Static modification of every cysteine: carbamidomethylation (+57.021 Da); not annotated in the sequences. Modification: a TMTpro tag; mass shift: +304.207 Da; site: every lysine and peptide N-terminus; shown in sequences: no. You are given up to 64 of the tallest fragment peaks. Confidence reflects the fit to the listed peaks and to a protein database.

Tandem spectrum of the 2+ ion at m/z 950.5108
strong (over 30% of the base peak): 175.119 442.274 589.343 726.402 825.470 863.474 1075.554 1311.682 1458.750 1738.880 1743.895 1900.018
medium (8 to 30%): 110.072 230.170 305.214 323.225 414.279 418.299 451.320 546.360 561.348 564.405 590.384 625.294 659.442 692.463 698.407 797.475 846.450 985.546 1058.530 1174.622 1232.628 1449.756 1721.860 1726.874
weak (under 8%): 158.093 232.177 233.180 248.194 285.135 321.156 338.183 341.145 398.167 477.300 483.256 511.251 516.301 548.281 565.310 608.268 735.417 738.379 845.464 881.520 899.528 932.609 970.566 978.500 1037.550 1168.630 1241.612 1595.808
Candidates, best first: {"HFHVPDQGINIYR": 0.99}
Formula: C81[13C]7H131N23[15N]2O22
Theoretical neutral mass: 1899.0076 Da
Mass error: -0.3 ppm
Matched intensity: 68%
Bond coverage: 11 of 12
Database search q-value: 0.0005
Organism: Homo sapiens
Peaks accounted for:
- y1+, 175.119
- y2+, 338.183
- y4+, 565.310
- y6+, 735.417
- y7+, 863.474
- y8+, 978.500
- y9+, 1075.554
- y10+, 1174.622
- y11+, 1311.682
- y12+, 1458.750
- b1+, 442.274
- b2+, 589.343
- b3+, 726.402
- b4+, 825.470
- b6+, 1037.550
- b10+, 1449.756
- y1-NH3+, 158.093
- y2-NH3+, 321.156
- y4-NH3+, 548.281
- y7-NH3+, 846.450
- y9-NH3+, 1058.530
- a1+, 414.279
- a2+, 561.348
- a3+, 698.407
- a4+, 797.475
- p+, 1900.018
- FH internal, 285.135
- PDQ internal, 341.145
- PDQG internal, 398.167
- PDQGI internal, 511.251
- PDQGIN internal, 625.294
- imm H, 110.072
- cleaved tag, 305.214

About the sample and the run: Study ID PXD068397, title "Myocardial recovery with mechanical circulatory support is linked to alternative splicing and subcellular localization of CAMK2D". This one is from Homo sapiens. Protease: trypsin. The spectra were recorded on Q Exactive HF-X. Where isotope peaks gave a fragment's charge, it was converted to its singly charged m/z.